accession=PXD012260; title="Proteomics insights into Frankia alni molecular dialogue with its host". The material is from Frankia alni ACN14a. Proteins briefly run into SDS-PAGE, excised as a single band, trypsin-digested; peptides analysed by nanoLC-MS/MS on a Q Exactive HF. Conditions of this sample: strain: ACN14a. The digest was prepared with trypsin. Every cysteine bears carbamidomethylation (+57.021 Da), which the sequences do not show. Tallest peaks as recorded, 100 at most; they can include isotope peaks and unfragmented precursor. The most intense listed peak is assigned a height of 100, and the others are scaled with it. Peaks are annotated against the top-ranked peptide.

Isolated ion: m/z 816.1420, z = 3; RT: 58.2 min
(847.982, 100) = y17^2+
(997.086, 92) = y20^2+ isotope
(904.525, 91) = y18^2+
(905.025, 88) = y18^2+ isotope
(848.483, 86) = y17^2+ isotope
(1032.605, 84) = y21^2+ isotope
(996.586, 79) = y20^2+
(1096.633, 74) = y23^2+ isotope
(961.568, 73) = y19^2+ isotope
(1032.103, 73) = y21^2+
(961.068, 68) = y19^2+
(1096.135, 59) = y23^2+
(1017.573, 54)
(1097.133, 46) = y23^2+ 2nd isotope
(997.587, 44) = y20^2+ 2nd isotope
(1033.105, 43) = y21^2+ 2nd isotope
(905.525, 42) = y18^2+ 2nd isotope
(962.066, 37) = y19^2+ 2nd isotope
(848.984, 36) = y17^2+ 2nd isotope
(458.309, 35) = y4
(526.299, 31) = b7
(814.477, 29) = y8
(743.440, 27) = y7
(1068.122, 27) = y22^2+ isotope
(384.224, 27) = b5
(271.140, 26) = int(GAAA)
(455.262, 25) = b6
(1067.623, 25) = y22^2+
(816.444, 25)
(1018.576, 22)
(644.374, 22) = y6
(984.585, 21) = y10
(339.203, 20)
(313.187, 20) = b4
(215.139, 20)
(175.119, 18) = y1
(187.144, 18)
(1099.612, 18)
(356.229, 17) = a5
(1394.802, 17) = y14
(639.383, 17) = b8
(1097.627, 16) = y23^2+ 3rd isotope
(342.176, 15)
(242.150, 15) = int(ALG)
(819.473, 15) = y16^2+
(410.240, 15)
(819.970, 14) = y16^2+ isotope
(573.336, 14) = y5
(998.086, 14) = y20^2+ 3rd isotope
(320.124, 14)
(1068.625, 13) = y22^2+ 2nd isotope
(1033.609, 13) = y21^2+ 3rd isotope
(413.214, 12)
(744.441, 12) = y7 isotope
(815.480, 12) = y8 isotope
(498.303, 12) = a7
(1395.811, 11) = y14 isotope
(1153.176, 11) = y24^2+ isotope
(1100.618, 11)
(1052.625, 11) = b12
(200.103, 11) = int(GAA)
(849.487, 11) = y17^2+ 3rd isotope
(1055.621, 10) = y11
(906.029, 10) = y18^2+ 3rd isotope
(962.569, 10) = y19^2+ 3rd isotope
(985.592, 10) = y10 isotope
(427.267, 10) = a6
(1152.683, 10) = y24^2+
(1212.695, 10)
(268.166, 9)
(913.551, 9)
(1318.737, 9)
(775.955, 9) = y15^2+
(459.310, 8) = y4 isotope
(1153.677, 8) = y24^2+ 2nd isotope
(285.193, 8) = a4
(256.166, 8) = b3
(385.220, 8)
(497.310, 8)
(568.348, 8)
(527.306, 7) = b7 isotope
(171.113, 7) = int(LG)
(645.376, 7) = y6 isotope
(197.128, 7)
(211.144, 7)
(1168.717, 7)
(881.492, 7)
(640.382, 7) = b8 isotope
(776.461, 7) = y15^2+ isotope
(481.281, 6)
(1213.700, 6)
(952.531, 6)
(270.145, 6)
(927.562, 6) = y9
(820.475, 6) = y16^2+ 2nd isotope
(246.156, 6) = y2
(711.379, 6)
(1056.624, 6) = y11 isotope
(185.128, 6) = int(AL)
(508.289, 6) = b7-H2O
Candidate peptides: {"AALGAAAILGSRPELAGLAVADVLAR": 0.99}
PTMs: none | Theoretical neutral mass: 2445.4067 Da | Intensity explained: 85% | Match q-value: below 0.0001 | Source protein: Multifunctional fusion protein (glyQS, Q0RP65) | Protein positions: 791-816 | Precursor neutral mass: 2445.404 Da | Residues the ladder does not order: P13-L15, V23-L24